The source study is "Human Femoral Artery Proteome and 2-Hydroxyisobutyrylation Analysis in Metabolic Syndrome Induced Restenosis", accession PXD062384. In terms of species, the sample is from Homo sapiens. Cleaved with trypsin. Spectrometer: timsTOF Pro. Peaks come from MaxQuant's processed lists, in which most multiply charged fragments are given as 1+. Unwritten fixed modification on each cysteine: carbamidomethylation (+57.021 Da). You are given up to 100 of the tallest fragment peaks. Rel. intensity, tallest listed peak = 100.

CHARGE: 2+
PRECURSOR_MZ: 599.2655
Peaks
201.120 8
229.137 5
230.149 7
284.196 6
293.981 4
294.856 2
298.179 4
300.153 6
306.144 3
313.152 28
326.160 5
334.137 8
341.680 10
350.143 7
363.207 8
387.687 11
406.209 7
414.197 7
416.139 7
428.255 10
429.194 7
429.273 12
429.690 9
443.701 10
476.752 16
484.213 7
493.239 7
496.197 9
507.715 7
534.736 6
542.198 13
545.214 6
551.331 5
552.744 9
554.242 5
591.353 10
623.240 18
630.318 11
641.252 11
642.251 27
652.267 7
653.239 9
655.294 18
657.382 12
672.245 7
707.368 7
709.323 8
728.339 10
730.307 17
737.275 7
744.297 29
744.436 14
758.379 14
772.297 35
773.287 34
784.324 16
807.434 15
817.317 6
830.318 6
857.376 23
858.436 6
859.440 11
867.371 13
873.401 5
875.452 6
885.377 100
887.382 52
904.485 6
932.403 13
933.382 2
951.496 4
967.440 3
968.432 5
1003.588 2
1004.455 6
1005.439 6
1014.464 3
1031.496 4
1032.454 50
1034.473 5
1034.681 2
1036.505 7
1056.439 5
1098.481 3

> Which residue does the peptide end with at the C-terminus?
F, phenylalanine.

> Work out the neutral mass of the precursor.
1196.516 Da [(m/z − 1.00728) × 2].

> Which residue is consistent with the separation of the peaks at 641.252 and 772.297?
A residue mass of 131.040, that of methionine (M), matches the observed gap of 131.045.

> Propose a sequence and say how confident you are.
TEHGSEMLFF
P(correct): 98%

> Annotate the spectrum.
- 885.377: b8
- 1032.454: b9
- 772.297: b7
- 744.297: a7
- 313.152: y2
- 857.376: a8
- 623.240: b6-18
- 867.371: b8-18
- 641.252: b6
- 507.715: b9-18^2+
- 484.213: y8^2+
- 350.143: b3-18
- 1004.455: a9
- 967.440: y8

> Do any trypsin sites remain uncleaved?
Count: 0.

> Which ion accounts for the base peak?
m/z 885.377, ion b8, the first 8 residues (TEHGSEML), charge 1+.